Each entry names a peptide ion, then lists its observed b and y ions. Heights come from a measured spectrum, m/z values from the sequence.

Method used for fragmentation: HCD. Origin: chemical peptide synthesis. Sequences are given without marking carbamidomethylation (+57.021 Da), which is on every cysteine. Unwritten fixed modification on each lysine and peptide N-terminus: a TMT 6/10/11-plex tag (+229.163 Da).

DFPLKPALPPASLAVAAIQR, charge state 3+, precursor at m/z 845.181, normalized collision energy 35
175.119 7 y1
303.178 2 y2
345.197 20 b1
416.262 1 y3
487.299 3 y4
492.266 15 b2
530.334 59 b5++
548.827 4 y11++
558.336 6 y5
578.860 5 b6++
589.318 3 b3
597.354 40 y12++
614.379 71 b7++
670.921 76 b8++
702.402 7 b4
719.447 8 b9++
728.441 10 y7
803.492 2 b11++
841.525 5 y8
847.008 5 b12++
903.550 6 b13++
916.570 5 y16++
928.557 10 y9
939.069 6 b14++
988.603 3 b15++
999.595 8 y10
1021.638 7 y18++
1024.121 1 b16++
1059.660 14 b5
1095.172 4 y19++
1096.647 34 y11
1156.713 2 b6
1193.700 100 y12
1227.750 9 b7
1306.784 8 y13
1340.834 12 b8
1377.821 3 y14
1474.874 38 y15

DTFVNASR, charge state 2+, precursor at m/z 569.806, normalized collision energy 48
175.119 63 y1
262.151 9 y2
333.188 9 y3
345.197 38 b1
446.245 66 b2
447.231 10 y4
546.299 10 y5
593.313 100 b3
692.382 34 b4
693.368 8 y6
794.416 42 y7
806.425 26 b5
877.462 2 b6

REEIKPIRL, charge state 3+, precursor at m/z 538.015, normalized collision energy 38
322.682 33 b3++
386.271 67 b1
428.303 67 y5++
484.845 100 y6++
498.340 33 y4
557.853 100 b5++
613.887 67 y8++
644.357 33 b3
662.921 100 b7++

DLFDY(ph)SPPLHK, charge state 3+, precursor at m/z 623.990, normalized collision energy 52
257.171 35 y2++
313.713 4 y3++
345.197 100 b1
362.239 2 y4++
376.276 84 y1
410.766 2 y5++
458.281 53 b2
513.335 45 y2
605.350 24 b3
626.419 10 y3
720.377 91 b4
723.471 10 y4
820.524 2 y5
963.406 5 b5
1050.438 2 b6

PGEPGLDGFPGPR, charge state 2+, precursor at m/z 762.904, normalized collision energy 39
175.119 8 y1
272.172 5 y2
329.193 2 y3
384.244 14 b2
426.246 22 y4
513.287 49 b3
573.314 5 y5
610.340 2 b4
630.336 100 y6
667.361 6 b5
745.363 4 y7
780.445 3 b6
858.447 1 y8
895.472 19 b7
915.468 3 y9
952.494 11 b8
1012.521 29 y10
1099.562 7 b9
1198.585 3 y12
1253.636 1 b11

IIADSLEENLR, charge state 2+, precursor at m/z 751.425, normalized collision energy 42
175.119 91 y1
288.203 19 y2
343.254 100 b1
402.246 32 y3
456.338 28 b2
527.375 12 b3
531.289 23 y4
642.402 32 b4
660.331 3 y5
729.434 27 b5
773.415 3 y6
842.518 9 b6
860.447 41 y7
971.561 8 b7
975.474 5 y8
1046.511 9 y9
1100.604 4 b8
1159.595 12 y10
1214.647 2 b9
1327.731 2 b10

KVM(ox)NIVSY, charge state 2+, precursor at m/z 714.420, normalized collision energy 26
182.081 3 y1
269.113 7 y2
368.182 1 y3
474.291 10 b4++
530.833 53 b5++
580.367 100 b6++
587.428 4 b1
623.883 44 b7++
686.497 2 b2
833.532 1 b3
947.575 2 b4
1060.659 3 b5
1159.727 2 b6

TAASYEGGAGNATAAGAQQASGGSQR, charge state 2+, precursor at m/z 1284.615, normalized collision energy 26
175.119 21 y1
331.218 16 b1
402.255 29 b2
447.231 12 y4
473.292 45 b3
504.252 23 y5
560.324 31 b4
591.284 35 y6
662.322 26 y7
723.387 32 b5
790.380 13 y8
852.430 100 b6
909.452 26 b7
918.439 23 y9
966.473 10 b8
1037.510 35 b9
1046.497 42 y11
1117.534 42 y12
1188.572 34 y13
1208.574 17 b11
1279.612 29 b12
1289.619 23 y14
1360.656 12 y15
1380.659 21 b13
1451.696 12 b14
1522.734 18 b15
1531.721 12 y17
1716.801 12 y20

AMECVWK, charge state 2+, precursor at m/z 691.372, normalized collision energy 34
301.207 95 b1
376.276 100 y1
432.248 45 b2
561.290 54 b3
562.355 81 y2
661.423 24 y3
721.321 48 b4
820.389 39 b5
821.454 29 y4
950.497 14 y5
1081.537 18 y6

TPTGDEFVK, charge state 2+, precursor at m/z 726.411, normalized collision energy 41
331.218 100 b1
376.276 91 y1
475.344 39 y2
529.318 5 b3
561.306 2 y8++
586.340 5 b4
622.413 36 y3
701.367 44 b5
751.455 44 y4
830.409 24 b6
866.482 10 y5
923.504 25 y6
977.478 17 b7
1024.551 20 y7
1076.546 12 b8
1121.604 72 y8